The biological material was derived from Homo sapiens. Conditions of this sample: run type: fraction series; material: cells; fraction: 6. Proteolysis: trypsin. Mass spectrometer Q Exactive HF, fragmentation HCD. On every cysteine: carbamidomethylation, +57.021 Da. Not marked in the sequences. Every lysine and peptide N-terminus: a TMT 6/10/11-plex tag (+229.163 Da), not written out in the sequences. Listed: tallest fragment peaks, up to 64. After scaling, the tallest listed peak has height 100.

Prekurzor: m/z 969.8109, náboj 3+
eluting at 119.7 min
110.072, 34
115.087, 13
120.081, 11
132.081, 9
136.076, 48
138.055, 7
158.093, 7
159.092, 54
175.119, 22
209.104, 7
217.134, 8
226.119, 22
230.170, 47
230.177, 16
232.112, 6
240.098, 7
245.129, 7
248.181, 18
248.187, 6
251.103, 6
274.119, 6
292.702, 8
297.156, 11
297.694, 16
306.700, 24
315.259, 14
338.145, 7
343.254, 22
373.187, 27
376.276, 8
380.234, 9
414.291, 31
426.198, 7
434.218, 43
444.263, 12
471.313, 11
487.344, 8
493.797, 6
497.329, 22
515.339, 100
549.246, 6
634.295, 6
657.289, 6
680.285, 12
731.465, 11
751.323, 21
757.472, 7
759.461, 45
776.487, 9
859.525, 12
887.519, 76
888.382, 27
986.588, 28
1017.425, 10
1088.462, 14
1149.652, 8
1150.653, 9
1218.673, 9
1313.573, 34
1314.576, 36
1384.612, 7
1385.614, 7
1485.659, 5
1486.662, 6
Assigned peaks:
- y1, 175.119
- y3, 434.218
- y4, 549.246
- y5, 680.285
- y6, 751.323
- y7, 888.382
- y8, 1017.425
- y9, 1088.462
- y11, 1313.573
- y11(2+), 657.289
- y12, 1384.612
- y13, 1485.659
- b1, 343.254
- b2, 414.291
- b3, 515.339
- b5, 759.461
- b6, 887.519
- b7, 986.588
- b8, 1149.652
- y1-NH3, 158.093
- b3-H2O, 497.329
- b9-H2O, 1218.673
- a1, 315.259
- a3, 487.344
- a5, 731.465
- a6, 859.525
- internal HA, 209.104
- internal PF-CO, 217.134
- internal PQ, 226.119
- internal PF, 245.129
- internal YS, 251.103
- internal SW, 274.119
- internal APQ, 297.156
- internal AEH, 338.145
- internal PFQ, 373.187
- internal PQAE, 426.198
- internal PQAEHA, 634.295
- imm(H), 110.072
- imm(F), 120.081
- imm(Y), 136.076
- imm(W), 159.092
- whole tag, 230.170
- b8 13C, 1150.653
- y11 13C, 1314.576
- y12 13C, 1385.614
- y13 13C, 1486.662
Putative IDs:
1. IATPFQVYSWTAPQAEHAMDCVR [99%]
Modified residues: only the fixed ones
Theoretical neutral mass: 2906.4047 Da
Precursor error: +2.1 ppm
Matched intensity: 83%
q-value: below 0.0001
Organism: Homo sapiens
Neutral mass: 2906.411 Da